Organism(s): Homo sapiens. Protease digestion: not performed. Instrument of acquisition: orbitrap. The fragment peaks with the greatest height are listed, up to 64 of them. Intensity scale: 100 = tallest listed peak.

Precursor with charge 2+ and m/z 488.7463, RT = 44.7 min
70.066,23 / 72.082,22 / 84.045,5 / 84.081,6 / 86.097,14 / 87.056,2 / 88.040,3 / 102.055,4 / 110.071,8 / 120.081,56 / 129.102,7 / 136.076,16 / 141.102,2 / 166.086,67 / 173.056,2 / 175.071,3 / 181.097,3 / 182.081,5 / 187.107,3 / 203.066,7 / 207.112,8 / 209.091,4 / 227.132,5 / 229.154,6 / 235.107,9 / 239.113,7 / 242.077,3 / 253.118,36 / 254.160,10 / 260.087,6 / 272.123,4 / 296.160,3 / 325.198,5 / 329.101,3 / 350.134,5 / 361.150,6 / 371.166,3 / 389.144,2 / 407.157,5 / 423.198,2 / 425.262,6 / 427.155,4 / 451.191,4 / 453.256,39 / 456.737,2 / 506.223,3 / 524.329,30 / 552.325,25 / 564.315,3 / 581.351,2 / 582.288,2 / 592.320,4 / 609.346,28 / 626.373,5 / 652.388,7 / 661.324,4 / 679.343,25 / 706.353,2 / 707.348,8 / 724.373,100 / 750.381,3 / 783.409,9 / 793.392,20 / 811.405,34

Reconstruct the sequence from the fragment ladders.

The precursor's neutral mass is 975.478 Da, given m/z 488.7463 and charge 2+.

b series | from N-terminus | start H+ (1.007):
b2 254.160: +253.153 = possibly P + R
b3 325.198: +71.038 = A
b4 453.256: +128.058 = Q
b5 552.325: +99.069 = V
b6 609.346: +57.021 = G
b7 724.373: +115.027 = D
b8 811.405: +87.032 = S
What is left from the last b ion to MH+ less water: 147.07 = F

So far the sequence reads [253.153]AQVGDSF, with masses in place of the unread parts.

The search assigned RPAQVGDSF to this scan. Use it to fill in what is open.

- RP: calculated 253.154, observed 253.153
Total: 975.477 Da calculated, 975.478 Da from the precursor.

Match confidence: confident, 99%
Identified fragments:
* 70.066 = imm P
* 72.082 = imm V
* 84.045 = imm Q-NH3
* 88.040 = imm D
* 120.081 = imm F
* 166.086 = y1
* 173.056 = internal GD
* 175.071 = internal DS-CO
* 203.066 = internal DS
* 227.132 = b4++
* 235.107 = y2-H2O
* 242.077 = internal GDS-H2O
* 253.118 = y2
* 254.160 = b2
* 260.087 = internal GDS
* 272.123 = internal VGD
* 325.198 = b3
* 350.134 = y3-H2O
* 407.157 = y4-H2O
* 425.262 = a4
* 453.256 = b4
* 506.223 = y5-H2O
* 524.329 = a5
* 552.325 = b5
* 581.351 = a6
* 592.320 = b6-NH3
* 609.346 = b6
* 707.348 = b7-NH3
* 724.373 = b7
* 783.409 = a8
* 793.392 = b8-H2O
* 811.405 = b8